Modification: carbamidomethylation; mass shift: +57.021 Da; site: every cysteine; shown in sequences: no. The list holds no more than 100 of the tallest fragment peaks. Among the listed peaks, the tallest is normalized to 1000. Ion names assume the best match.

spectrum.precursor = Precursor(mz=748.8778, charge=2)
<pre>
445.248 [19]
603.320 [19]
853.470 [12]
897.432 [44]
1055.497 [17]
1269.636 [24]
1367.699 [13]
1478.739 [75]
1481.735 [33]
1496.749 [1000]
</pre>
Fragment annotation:
y6	853.470
y10	1367.699
prec	1496.749
Potential peptides:
#1 EKQEEIDTYK[hydroxyisobutyryl]K (speculative, 30%)
#2 EKQEEIDTYKK[hydroxyisobutyryl] (speculative, 10%)

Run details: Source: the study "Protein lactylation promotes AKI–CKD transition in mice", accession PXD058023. Species: Mus musculus. The digestion used trypsin. Instrument: timsTOF Pro. Processing: isotope clusters collapsed and converted to charge 1; other peaks left as measured.